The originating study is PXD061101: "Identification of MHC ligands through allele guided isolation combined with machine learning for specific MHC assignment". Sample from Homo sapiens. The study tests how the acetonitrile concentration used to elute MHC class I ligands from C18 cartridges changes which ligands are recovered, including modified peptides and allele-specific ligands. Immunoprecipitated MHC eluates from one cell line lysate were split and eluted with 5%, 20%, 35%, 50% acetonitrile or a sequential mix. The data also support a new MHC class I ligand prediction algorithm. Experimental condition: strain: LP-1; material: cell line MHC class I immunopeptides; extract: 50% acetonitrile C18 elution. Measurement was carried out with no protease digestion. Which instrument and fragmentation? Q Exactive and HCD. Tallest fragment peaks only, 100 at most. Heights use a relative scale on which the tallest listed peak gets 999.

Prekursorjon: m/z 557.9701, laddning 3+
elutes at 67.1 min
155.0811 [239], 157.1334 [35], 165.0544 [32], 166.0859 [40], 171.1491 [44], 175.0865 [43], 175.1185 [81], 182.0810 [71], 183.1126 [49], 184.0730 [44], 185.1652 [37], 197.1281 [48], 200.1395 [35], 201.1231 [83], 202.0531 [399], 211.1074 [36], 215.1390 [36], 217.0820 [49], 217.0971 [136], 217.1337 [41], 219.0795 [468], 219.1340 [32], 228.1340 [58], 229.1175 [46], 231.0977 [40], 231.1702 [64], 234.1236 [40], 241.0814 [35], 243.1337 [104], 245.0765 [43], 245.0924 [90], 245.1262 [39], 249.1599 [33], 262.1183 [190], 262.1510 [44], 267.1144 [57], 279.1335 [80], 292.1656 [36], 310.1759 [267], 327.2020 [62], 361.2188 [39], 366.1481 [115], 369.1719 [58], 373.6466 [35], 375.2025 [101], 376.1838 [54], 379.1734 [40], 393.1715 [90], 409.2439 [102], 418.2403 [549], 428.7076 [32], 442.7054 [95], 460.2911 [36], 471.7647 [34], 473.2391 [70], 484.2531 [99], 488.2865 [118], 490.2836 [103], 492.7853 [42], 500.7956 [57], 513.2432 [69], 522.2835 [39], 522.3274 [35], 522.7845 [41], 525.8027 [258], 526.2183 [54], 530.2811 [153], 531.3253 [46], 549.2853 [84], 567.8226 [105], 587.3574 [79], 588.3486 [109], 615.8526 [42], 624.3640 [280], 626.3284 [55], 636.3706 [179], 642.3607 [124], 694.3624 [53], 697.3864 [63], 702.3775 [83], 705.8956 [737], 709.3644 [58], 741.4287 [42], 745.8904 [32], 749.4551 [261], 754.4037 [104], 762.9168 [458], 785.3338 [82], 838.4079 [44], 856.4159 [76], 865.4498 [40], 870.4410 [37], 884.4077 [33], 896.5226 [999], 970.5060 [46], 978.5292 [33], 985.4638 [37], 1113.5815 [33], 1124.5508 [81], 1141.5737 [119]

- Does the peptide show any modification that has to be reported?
  No, none.

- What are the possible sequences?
  FNYLRIYNGIGVSR
Probability correct: 99%

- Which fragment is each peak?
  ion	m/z
y12++	705.8956
y4	418.2403
y13++	762.9168
y11++	624.3640
b2	262.1183
b9	1141.5737
y6	588.3486
y10++	567.8226
y13-NH3++	754.4037
b2-NH3	245.0924
b9-NH3	1124.5508
y1	175.1185
y12-NH3++	697.3864
GIGV internal	327.2020
GIG internal	228.1340
b5	694.3624
y5	531.3253
b7	970.5060
y2	262.1510
y11-NH3++	615.8526
a2	234.1236
y8	865.4498
y2-NH3	245.1262
y3	361.2188
a9	1113.5815
y9	978.5292